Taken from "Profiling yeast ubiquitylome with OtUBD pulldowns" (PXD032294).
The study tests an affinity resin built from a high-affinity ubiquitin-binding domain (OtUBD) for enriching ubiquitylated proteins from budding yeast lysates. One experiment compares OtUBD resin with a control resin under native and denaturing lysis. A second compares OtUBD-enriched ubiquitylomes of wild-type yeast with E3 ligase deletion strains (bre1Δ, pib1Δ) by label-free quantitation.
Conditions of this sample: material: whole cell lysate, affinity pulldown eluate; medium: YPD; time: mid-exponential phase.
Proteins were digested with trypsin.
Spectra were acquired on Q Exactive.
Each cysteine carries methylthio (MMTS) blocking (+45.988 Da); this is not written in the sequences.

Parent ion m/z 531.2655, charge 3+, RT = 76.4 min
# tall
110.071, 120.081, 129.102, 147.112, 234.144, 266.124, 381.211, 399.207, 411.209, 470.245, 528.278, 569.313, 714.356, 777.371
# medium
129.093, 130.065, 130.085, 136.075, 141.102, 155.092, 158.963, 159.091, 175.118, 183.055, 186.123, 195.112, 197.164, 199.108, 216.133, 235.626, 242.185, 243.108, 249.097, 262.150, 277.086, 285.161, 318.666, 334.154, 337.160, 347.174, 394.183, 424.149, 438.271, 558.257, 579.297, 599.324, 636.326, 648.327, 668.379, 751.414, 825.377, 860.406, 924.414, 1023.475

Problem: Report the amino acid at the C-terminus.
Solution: That is arginine (R).

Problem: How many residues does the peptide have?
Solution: 14 residues.

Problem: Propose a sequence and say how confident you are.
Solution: KLDGSFEM(+15.99)VVAHSR [0.99]

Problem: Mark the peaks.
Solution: y4 470.245 | immonium H 110.071 | y5 569.313 | immonium F 120.081 | y3 399.207 | b7 777.371 | y6 668.379 | y2 262.150 | b8 924.414 | y1 175.118 | b6 648.327 | y7-CH4SO 751.414 | b8-CH4SO 860.406 | b9 1023.475 | b2 242.185 | internal FEM(+15.99) 424.149 | y4 2+ 235.626 | internal EM(+15.99) 277.086 | b4-NH3 2+ 199.108 | y5 2+ 285.161

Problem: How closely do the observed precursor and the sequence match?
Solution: Error in ppm: -4.9 (calculated m/z 531.2681).

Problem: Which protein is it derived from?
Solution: NADPH--cytochrome P450 reductase (NCP1, P16603), residues 598 to 611.